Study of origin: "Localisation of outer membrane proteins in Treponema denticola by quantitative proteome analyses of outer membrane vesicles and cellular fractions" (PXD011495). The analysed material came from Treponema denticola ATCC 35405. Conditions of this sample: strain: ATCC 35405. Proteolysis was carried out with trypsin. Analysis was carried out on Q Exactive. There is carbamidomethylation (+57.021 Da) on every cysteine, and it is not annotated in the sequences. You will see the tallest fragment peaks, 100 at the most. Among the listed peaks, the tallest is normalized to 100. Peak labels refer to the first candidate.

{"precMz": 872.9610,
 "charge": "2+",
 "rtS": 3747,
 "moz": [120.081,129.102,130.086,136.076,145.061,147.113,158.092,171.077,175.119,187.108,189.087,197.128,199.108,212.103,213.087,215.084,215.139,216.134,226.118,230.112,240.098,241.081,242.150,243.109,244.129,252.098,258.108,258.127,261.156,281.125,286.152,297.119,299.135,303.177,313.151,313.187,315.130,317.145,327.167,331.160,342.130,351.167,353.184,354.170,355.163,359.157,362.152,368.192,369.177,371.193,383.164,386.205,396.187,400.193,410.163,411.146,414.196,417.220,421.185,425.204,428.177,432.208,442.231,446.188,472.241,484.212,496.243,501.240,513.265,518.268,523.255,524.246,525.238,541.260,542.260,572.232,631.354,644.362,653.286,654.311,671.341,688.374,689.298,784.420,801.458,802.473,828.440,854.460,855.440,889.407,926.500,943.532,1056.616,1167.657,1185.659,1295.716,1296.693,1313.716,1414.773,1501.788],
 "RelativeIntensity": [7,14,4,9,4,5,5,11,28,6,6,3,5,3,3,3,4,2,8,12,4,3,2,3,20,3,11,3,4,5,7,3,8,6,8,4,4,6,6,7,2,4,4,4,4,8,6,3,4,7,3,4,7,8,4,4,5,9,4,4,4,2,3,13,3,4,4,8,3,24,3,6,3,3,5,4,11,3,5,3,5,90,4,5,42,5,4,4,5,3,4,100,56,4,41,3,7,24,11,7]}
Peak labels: 145.061 b2, 158.092 y1-NH3, 171.077 internal ST-H2O, 175.119 y1, 187.108 internal VS, 189.087 internal ST, 197.128 internal IT-H2O, 212.103 internal TQ-H2O, 215.139 internal IT, 216.134 a3, 226.118 b3-H2O, 230.112 internal TQ, 240.098 internal QE-H2O, 242.150 internal AIG, 243.109 internal NQ, 244.129 b3, 258.108 internal QE, 286.152 y2-NH3, 299.135 internal STQ-H2O, 303.177 y2, 313.151 b4-H2O, 313.187 internal AAIG, 317.145 internal STQ, 331.160 b4, 353.184 internal QEI-H2O, 359.157 internal TQE, 371.193 internal QEI, 386.205 internal GITN, 400.193 y3-NH3, 414.196 b5-H2O, 417.220 y3, 432.208 b5, 442.231 internal QEIA, 446.188 internal STQE, 472.241 internal TQEI, 501.240 y4-NH3, 518.268 y4, 542.260 b6-H2O, 631.354 y5, 671.341 y6-NH3, 688.374 y6, 801.458 y7, 926.500 y9-NH3, 943.532 y9, 1056.616 y10, 1167.657 y11-H2O, 1185.659 y11, 1295.716 y12-H2O, 1296.693 y12-NH3, 1313.716 y12, 1414.773 y13, 1501.788 y14
Candidates, best first:
#1 SGVSTQEIAAIGITNQR [near certain]
Theoretical neutral mass: 1743.9115 Da; Error: -2.3 ppm; Matched intensity: 77%; Bonds covered: 14 of 16; Source protein: Glycerol kinase (glpK, Q73LE9); Protein positions: 66-82; Organism: Treponema denticola; Measured neutral mass: 1743.907 Da; Order taken from the database: S1-G2